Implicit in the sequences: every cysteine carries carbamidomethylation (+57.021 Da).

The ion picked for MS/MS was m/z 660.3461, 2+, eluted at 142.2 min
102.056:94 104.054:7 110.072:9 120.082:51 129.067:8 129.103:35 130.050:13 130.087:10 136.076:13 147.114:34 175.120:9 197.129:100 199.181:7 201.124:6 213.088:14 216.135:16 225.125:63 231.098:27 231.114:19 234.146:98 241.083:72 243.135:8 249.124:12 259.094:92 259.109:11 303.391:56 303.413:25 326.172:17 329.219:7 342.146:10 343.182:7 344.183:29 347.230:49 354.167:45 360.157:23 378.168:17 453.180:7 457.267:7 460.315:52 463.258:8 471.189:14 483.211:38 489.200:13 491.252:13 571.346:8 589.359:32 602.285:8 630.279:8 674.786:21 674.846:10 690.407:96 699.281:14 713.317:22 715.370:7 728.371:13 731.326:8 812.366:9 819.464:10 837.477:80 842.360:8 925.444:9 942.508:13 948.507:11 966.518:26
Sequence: [-17.0265]-QLEEFTELLSK
Confidence: 0.99
Mods: cyclisation to pyroglutamate on the N-terminus
Elemental formula: C60H94N12O21
Error: +9.1 ppm
Neutral mass: 1318.678 Da
Annotated peaks: 147.114 y1; 234.146 y2; 347.230 y3; 460.315 y4; 589.359 y5; 690.407 y6; 837.477 y7; 966.518 y8; 225.125 b2; 354.167 b3; 483.211 b4; 630.279 b5; 731.326 b6; 129.103 y1-H2O; 130.087 y1-NH3; 216.135 y2-H2O; 329.219 y3-H2O; 571.346 y5-H2O; 819.464 y7-H2O; 948.507 y8-H2O; 713.317 b6-H2O; 842.360 b7-H2O; 197.129 a2; 326.172 a3; 602.285 a5; 201.124 internal LS; 213.088 internal TE-H2O; 231.098 internal TE; 231.114 internal FT-H2O; 241.083 internal EE-H2O; 243.135 internal LE; 249.124 internal FT; 259.094 internal EE; 344.183 internal TEL; 360.157 internal EFT-H2O; 378.168 internal EFT; 457.267 internal TELL; 491.252 internal FTEL; 102.056 E immonium; 120.082 F immonium

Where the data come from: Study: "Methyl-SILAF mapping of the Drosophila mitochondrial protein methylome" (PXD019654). This sample is of Drosophila melanogaster origin. The peptides come from proteins digested with trypsin. Peptide fragmentation: HCD.